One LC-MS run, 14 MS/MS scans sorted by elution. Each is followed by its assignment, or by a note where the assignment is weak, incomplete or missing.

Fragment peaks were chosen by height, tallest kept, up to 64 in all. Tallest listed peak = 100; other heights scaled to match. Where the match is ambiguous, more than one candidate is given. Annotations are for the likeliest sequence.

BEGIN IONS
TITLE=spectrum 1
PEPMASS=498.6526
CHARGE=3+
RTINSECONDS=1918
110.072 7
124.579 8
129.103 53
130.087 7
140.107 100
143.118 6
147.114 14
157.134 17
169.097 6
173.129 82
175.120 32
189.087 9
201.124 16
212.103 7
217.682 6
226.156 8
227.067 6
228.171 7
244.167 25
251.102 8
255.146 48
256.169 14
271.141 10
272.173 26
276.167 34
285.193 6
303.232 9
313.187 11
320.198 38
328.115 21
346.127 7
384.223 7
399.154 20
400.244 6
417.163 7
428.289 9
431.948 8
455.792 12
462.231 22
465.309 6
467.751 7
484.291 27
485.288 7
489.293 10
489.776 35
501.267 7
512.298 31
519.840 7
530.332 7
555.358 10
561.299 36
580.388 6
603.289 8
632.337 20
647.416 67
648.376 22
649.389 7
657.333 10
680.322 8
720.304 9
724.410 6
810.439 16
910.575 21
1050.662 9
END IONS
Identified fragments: [(147.114, "y1"), (244.167, "y2"), (530.332, "y5"), (910.575, "y8"), (455.792, "y8^2"), (519.840, "y9^2"), (555.358, "y10^2"), (647.416, "y11^2"), (431.948, "y11^3"), (201.124, "b2"), (129.103, "y1-18"), (130.087, "y1-17"), (226.156, "y2-18"), (173.129, "a2"), (313.187, "internal SKP")]
ID: TVK[+56.0262]AKPVK[+56.0262]ASKPK (medium, 65%) or TVK[+56.0262]AKPVKASK[+56.0262]PK (very low, 25%)
Positional isomers that this scan does not fully resolve.

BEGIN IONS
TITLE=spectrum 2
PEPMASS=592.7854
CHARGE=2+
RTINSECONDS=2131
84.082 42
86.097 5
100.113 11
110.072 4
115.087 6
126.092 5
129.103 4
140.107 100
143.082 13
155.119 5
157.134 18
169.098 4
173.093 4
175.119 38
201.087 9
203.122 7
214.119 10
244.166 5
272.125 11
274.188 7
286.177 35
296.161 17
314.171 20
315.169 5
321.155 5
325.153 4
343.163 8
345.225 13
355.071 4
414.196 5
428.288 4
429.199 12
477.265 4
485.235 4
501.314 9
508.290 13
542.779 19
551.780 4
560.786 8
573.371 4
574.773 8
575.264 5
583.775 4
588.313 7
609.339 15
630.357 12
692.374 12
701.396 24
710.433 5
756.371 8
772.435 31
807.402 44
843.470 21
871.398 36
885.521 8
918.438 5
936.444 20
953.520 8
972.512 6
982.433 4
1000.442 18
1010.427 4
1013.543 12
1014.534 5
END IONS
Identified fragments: [(175.119, "y1"), (274.188, "y2"), (345.225, "y3"), (508.290, "y4"), (609.339, "y5"), (756.371, "y6"), (871.398, "y7"), (1000.442, "y8"), (314.171, "b2"), (429.199, "b3"), (692.374, "y6-64"), (807.402, "y7-64"), (936.444, "y8-64"), (982.433, "y8-18"), (296.161, "b2-18"), (157.134, "a1"), (286.177, "a2"), (560.786, "precursor-64^2"), (583.775, "precursor-18^2")]
ID: K[+56.0262]EDM[+15.9949]TYAVR (fairly high, 85%) or [+56.0262]-KEDM[+15.9949]TYAVR (very low, 5%)
Positional isomers that this scan does not fully resolve.

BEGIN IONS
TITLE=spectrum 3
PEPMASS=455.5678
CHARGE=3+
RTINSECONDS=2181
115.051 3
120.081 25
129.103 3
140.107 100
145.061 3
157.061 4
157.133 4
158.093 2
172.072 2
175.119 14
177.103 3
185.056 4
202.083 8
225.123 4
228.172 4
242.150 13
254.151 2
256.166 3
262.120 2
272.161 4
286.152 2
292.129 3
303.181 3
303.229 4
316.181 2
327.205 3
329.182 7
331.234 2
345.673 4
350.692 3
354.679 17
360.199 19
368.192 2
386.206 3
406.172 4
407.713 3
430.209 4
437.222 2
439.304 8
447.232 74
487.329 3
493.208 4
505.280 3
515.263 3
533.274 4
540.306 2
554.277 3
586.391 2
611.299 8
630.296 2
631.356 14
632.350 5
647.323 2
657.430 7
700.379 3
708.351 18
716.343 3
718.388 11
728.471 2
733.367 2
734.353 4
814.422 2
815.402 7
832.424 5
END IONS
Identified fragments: [(175.119, "y1"), (303.181, "y2"), (360.199, "y3"), (447.232, "y4"), (631.356, "y5"), (316.181, "y5^2"), (718.388, "y6"), (832.424, "y7"), (242.150, "b2"), (329.182, "b3"), (386.206, "b4"), (533.274, "b5"), (647.323, "b6"), (734.353, "b7"), (158.093, "y1-17"), (286.152, "y2-17"), (430.209, "y4-17"), (700.379, "y6-18"), (350.692, "y6-18^2"), (814.422, "y7-18"), (815.402, "y7-17"), (407.713, "y7-18^2"), (225.123, "b2-17"), (368.192, "b4-18"), (515.263, "b5-18"), (630.296, "b6-17"), (716.343, "b7-18"), (505.280, "a5"), (145.061, "internal SG"), (202.083, "internal NS"), (254.151, "internal K[+56.0262]S-18"), (262.120, "internal FN"), (272.161, "internal K[+56.0262]S"), (292.129, "internal SGF"), (406.172, "internal SGFN"), (120.081, "imm. F")]
ID: GK[+56.0262]SGFNSK[+56.0262]SGQR (fairly high, 90%)

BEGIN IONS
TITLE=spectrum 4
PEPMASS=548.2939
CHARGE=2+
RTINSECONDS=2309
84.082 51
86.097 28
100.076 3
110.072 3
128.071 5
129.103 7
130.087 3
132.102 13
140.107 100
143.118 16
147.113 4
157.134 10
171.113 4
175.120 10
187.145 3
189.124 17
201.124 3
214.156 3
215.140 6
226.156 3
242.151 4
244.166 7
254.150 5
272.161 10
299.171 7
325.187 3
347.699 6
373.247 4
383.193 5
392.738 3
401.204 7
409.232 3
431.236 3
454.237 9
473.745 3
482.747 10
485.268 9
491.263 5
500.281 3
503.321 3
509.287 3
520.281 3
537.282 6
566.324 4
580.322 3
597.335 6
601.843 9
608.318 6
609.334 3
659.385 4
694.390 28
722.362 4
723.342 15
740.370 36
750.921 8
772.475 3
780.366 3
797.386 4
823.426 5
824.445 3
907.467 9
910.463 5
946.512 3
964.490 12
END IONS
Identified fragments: [(132.102, "y1"), (189.124, "y2"), (373.247, "y3"), (272.161, "b2"), (537.282, "b4"), (608.318, "b5"), (723.342, "b6"), (907.467, "b7"), (454.237, "b7^2"), (964.490, "b8"), (482.747, "b8^2"), (171.113, "y2-18"), (254.150, "b2-18"), (383.193, "b3-17"), (473.745, "b8-18^2"), (157.134, "a1"), (244.166, "a2"), (509.287, "a4"), (580.322, "a5"), (86.097, "imm. L/I"), (110.072, "imm. H")]
ID: K[+56.0262]SQHADK[+56.0262]GL (medium, 80%)

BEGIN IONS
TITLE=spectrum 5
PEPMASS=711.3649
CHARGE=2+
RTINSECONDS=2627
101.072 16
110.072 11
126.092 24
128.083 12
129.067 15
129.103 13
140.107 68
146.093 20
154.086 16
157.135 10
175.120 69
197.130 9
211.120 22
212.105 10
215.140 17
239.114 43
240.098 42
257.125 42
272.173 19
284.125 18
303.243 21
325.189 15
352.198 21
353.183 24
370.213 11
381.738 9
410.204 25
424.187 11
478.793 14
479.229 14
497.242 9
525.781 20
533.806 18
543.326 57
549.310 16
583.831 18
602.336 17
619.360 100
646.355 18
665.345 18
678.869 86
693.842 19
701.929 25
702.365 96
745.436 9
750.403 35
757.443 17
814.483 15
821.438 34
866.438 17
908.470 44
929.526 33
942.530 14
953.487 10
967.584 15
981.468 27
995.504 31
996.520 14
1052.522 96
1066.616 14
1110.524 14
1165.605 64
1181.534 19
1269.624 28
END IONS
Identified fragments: [(175.120, "y1"), (619.360, "y4"), (750.403, "y5"), (821.438, "y6"), (908.470, "y7"), (995.504, "y8"), (1052.522, "y9"), (1165.605, "y10"), (257.125, "b2"), (370.213, "b3"), (602.336, "y4-17"), (239.114, "b2-18"), (240.098, "b2-17"), (352.198, "b3-18"), (353.183, "b3-17"), (410.204, "b4-17"), (497.242, "b5-17"), (101.072, "a1"), (702.365, "precursor-18^2")]
ID: QQIGSSAMPYK[+56.0262]R (fairly high, 90%)

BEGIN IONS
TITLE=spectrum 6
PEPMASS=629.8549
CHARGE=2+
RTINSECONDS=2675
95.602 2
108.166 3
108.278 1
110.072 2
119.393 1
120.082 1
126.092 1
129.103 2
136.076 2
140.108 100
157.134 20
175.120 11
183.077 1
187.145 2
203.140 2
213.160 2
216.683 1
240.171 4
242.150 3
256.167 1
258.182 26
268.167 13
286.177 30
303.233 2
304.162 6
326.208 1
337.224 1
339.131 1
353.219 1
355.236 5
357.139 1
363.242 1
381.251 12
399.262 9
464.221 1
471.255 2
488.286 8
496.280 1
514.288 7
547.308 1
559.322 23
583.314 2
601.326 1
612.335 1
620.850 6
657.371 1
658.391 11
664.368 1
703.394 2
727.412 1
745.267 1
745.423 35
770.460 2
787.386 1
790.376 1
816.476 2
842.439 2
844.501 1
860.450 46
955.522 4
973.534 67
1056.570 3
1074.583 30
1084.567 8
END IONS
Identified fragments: [(175.120, "y1"), (304.162, "y2"), (488.286, "y3"), (559.322, "y4"), (658.391, "y5"), (745.423, "y6"), (860.450, "y7"), (973.534, "y8"), (1074.583, "y9"), (286.177, "b2"), (399.262, "b3"), (514.288, "b4"), (601.326, "b5"), (471.255, "y3-17"), (727.412, "y6-18"), (842.439, "y7-18"), (955.522, "y8-18"), (1056.570, "y9-18"), (268.167, "b2-18"), (381.251, "b3-18"), (496.280, "b4-18"), (583.314, "b5-18"), (157.134, "a1"), (258.182, "a2"), (620.850, "precursor-18^2"), (256.167, "internal AK[+56.0262]"), (355.236, "internal VAK[+56.0262]")]
ID: K[+56.0262]TLDSVAK[+56.0262]ER (fairly high, 90%)

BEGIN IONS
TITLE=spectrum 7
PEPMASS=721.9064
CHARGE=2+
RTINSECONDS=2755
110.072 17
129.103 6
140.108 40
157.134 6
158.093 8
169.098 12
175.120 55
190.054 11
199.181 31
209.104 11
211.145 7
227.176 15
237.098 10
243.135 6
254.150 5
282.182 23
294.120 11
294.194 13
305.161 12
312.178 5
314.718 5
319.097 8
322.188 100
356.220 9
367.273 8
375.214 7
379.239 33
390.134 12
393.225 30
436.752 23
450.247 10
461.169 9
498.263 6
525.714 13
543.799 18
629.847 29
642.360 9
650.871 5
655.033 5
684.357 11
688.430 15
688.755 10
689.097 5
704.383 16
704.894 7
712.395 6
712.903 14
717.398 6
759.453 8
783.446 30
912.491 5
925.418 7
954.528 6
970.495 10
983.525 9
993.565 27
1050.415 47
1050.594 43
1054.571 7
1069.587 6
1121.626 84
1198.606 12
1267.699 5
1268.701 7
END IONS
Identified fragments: [(175.120, "y1"), (312.178, "y2"), (498.263, "y3"), (684.357, "y5"), (993.565, "y8"), (1050.594, "y9"), (1121.626, "y10"), (629.847, "y11^2"), (322.188, "b2"), (393.225, "b3"), (450.247, "b4"), (759.453, "b7"), (1268.701, "b11"), (158.093, "y1-17"), (305.161, "b2-17"), (375.214, "b3-18"), (157.134, "a1"), (294.194, "a2"), (712.903, "precursor-18^2"), (209.104, "internal HA"), (211.145, "internal PI"), (110.072, "imm. H")]
ID: K[+56.0262]HAGPIVSVWHR (fairly high, 90%)

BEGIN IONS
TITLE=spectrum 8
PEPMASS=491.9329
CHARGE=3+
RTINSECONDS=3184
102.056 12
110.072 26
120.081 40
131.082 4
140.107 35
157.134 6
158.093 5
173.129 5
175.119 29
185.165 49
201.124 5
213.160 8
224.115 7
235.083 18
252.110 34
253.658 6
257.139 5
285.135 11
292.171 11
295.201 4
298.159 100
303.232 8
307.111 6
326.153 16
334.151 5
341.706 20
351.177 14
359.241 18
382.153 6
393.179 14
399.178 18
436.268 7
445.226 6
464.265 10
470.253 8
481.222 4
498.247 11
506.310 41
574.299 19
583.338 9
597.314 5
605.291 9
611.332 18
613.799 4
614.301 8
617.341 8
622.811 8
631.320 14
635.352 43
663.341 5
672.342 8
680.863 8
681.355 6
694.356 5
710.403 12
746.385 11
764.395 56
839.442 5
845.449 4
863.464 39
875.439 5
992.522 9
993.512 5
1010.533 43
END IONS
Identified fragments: [(175.119, "y1"), (359.241, "y2"), (506.310, "y3"), (253.658, "y3^2"), (635.352, "y4"), (764.395, "y5"), (863.464, "y6"), (1010.533, "y7"), (574.299, "y8^2"), (631.320, "y9^2"), (213.160, "b2"), (464.265, "b4"), (611.332, "b5"), (710.403, "b6"), (839.442, "b7"), (158.093, "y1-17"), (617.341, "y4-18"), (746.385, "y5-18"), (845.449, "y6-18"), (992.522, "y7-18"), (993.512, "y7-17"), (622.811, "y9-17^2"), (672.342, "y10-17^2"), (185.165, "a2"), (436.268, "a4"), (583.338, "a5"), (224.115, "internal NH-28"), (252.110, "internal NH"), (257.139, "internal HF-28"), (285.135, "internal HF"), (351.177, "internal VNH"), (399.178, "internal NHF"), (498.247, "internal VNHF"), (102.056, "imm. E"), (110.072, "imm. H"), (120.081, "imm. F")]
ID: LVNHFVEEFK[+56.0262]R (fairly high, 90%)

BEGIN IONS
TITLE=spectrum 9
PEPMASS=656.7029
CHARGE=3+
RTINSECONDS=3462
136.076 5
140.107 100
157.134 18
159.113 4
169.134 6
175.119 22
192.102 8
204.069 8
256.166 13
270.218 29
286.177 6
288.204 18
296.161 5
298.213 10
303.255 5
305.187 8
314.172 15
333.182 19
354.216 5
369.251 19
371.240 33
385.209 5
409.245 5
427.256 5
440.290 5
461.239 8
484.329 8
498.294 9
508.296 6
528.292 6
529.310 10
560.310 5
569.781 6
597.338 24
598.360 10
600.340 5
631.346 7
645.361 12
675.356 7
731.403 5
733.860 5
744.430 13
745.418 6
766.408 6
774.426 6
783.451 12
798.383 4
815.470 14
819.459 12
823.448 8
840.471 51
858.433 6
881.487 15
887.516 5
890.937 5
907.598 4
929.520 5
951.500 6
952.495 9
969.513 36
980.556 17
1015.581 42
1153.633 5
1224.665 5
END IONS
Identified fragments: [(175.119, "y1"), (371.240, "y3"), (484.329, "y4"), (783.451, "y7"), (840.471, "y8"), (969.513, "y9"), (1153.633, "y10"), (1224.665, "y11"), (369.251, "b3"), (498.294, "b4"), (645.361, "b5"), (744.430, "b6"), (815.470, "b7"), (354.216, "y3-17"), (823.448, "y8-17"), (951.500, "y9-18"), (952.495, "y9-17"), (157.134, "a2"), (385.209, "internal AK[+56.0262]E"), (409.245, "internal LK[+56.0262]E-18"), (427.256, "internal LK[+56.0262]E"), (461.239, "internal K[+56.0262]EF"), (560.310, "internal K[+56.0262]EFV")]
ID: ALK[+56.0262]EFVAK[+56.0262]EGQGNLPVR (fairly high, 85%)

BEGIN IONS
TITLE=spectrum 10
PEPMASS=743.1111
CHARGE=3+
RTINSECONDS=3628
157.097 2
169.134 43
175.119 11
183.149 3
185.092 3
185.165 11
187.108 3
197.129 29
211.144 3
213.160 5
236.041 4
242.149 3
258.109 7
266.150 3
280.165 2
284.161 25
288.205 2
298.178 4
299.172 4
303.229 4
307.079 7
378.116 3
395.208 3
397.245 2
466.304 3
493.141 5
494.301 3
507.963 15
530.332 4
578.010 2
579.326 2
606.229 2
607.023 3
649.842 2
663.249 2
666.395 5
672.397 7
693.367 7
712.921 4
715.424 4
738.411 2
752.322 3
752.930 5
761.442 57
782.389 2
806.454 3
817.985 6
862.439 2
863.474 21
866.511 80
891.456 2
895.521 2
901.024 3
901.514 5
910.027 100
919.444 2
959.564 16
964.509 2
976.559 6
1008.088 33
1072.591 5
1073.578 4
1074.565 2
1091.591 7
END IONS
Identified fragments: [(175.119, "y1"), (288.205, "y2"), (530.332, "y4"), (712.921, "y12^2"), (761.442, "y13^2"), (817.985, "y14^2"), (866.511, "y15^2"), (910.027, "y16^2"), (959.564, "y17^2"), (1008.088, "y18^2"), (672.397, "y18^3"), (213.160, "b2"), (752.930, "y13-17^2"), (901.024, "y16-18^2"), (901.514, "y16-17^2"), (185.165, "a2"), (157.097, "internal SP-28"), (169.134, "internal VP-28"), (183.149, "internal PL-28"), (185.092, "internal SP"), (187.108, "internal VS"), (197.129, "internal VP"), (211.144, "internal PL"), (266.150, "internal PVS-18"), (280.165, "internal SPL-18"), (284.161, "internal PVS"), (298.178, "internal SPL"), (397.245, "internal VSPL"), (494.301, "internal PVSPL")]
ID: LVPVSPLPPK[+56.0262]AALSRDEILR (medium, 80%)

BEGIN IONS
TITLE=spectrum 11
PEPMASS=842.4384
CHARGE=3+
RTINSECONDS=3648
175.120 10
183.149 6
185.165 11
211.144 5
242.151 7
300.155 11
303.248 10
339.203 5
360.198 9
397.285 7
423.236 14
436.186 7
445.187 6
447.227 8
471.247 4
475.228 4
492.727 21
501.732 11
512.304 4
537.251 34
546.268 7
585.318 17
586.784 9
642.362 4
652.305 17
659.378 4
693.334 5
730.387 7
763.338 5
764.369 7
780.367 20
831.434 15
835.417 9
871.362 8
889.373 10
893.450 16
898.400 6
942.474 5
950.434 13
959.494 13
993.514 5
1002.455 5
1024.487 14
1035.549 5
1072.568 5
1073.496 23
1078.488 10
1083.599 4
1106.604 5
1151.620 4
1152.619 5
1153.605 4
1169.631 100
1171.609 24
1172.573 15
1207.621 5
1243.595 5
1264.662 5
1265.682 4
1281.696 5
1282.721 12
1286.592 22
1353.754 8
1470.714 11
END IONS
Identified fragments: [(175.120, "y1"), (360.198, "y3"), (475.228, "y4"), (546.268, "y5"), (730.387, "y6"), (831.434, "y7"), (959.494, "y8"), (1072.568, "y9"), (1169.631, "y10"), (585.318, "y10^2"), (1282.721, "y11"), (1353.754, "y12"), (889.373, "b9"), (1002.455, "b10"), (1073.496, "b11"), (1172.573, "b12"), (1243.595, "b13"), (942.474, "y8-17"), (471.247, "y8-18^2"), (1151.620, "y10-18"), (1265.682, "y11-17"), (871.362, "b9-18"), (183.149, "internal LP-28"), (211.144, "internal LP"), (242.151, "internal LQ"), (339.203, "internal PLQ"), (1152.619, "y10-18+i")]
ID: MPSESAAQSLAVALPLQTK[+56.0262]ADANR (fairly high, 90%)

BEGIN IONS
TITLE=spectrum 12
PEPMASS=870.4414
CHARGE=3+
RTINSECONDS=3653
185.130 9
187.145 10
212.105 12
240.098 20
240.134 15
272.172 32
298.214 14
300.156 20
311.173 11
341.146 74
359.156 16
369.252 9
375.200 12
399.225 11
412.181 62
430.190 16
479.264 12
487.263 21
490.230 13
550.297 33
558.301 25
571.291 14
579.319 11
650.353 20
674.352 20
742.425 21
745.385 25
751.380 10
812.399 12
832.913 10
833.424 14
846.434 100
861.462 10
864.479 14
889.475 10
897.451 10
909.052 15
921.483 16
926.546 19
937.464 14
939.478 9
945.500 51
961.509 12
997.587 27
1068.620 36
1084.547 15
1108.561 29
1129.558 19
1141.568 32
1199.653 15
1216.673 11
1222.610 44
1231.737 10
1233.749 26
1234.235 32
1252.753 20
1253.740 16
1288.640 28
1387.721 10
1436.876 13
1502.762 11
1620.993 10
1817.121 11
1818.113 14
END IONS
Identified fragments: [(375.200, "y3"), (490.230, "y4"), (674.352, "y5"), (745.385, "y6"), (846.434, "y7"), (945.500, "y8"), (1108.561, "y9"), (1222.610, "y10"), (300.156, "b2"), (399.225, "b3"), (751.380, "b7"), (921.483, "b9"), (1084.547, "b10"), (1141.568, "b11"), (571.291, "b11^2"), (1288.640, "b12"), (1387.721, "b13"), (832.913, "b15^2")]
ID: DK[+56.0262]VAGHSLGYGFVNYVTAK[+56.0262]DAER (fairly high, 90%)

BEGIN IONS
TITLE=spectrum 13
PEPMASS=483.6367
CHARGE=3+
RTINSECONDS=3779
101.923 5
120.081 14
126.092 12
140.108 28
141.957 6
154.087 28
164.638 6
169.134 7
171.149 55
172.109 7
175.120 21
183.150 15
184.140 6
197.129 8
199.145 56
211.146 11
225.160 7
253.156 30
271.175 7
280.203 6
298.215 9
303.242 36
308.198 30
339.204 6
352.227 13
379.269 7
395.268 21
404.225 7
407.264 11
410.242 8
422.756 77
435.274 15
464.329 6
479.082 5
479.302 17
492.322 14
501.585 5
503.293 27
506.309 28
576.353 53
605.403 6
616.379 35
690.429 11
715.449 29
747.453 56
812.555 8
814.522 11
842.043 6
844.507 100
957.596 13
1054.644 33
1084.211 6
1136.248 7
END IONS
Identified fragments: [(175.120, "y1"), (435.274, "y3"), (506.309, "y4"), (690.429, "y5"), (747.453, "y6"), (844.507, "y7"), (422.756, "y7^2"), (957.596, "y8"), (479.302, "y8^2"), (1054.644, "y9"), (576.353, "y10^2"), (199.145, "b2"), (298.215, "b3"), (395.268, "b4"), (492.322, "b5"), (605.403, "b6"), (271.175, "y2-17"), (280.203, "b3-18"), (171.149, "a2"), (464.329, "a5"), (169.134, "internal VP-28"), (183.150, "internal PL-28"), (197.129, "internal VP"), (211.146, "internal PL"), (308.198, "internal PPL"), (339.204, "internal PGK[+56.0262]"), (407.264, "internal VPPL"), (410.242, "internal PGK[+56.0262]A"), (120.081, "imm. F")]
ID: VVVPPLPGK[+56.0262]AFLR (fairly high, 90%)

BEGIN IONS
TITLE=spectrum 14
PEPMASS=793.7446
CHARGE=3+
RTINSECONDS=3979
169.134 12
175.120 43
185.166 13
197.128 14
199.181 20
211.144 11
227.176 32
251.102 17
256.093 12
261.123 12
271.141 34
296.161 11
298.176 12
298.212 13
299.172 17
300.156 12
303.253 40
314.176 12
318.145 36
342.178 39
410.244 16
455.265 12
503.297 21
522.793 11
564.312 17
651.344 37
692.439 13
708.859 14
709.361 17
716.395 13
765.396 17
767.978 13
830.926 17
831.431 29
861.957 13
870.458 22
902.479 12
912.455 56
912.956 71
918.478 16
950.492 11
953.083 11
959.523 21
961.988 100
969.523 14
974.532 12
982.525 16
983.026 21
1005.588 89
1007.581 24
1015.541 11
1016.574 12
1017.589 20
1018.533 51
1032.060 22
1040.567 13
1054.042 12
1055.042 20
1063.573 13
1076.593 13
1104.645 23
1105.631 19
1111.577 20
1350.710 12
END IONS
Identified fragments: [(175.120, "y1"), (522.793, "y8^2"), (651.344, "y11^2"), (708.859, "y12^2"), (765.396, "y13^2"), (830.926, "y14^2"), (912.455, "y15^2"), (961.988, "y16^2"), (1018.533, "y17^2"), (1054.042, "y18^2"), (271.141, "b3"), (342.178, "b4"), (455.265, "b5"), (870.458, "y7-18"), (299.172, "internal NAI"), (300.156, "internal IDA"), (709.361, "y12^2+i"), (831.431, "y14^2+i"), (912.956, "y15^2+i")]
ID: GVNAIVYMIDAADREK[+56.0262]IEASR isolated at M+2 (fairly high, 90%)

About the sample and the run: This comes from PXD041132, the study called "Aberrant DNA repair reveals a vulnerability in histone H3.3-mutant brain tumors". Taxonomy: Homo sapiens. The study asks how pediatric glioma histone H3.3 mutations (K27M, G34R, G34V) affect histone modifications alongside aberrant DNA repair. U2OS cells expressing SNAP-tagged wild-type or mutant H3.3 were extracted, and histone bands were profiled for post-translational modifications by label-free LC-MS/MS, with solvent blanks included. Recorded for this sample: strain: U2OS; material: cells (histone gel bands from total extract). Peptides were produced with trypsin as the protease. Instrument: Q Exactive HF (fragmentation by HCD).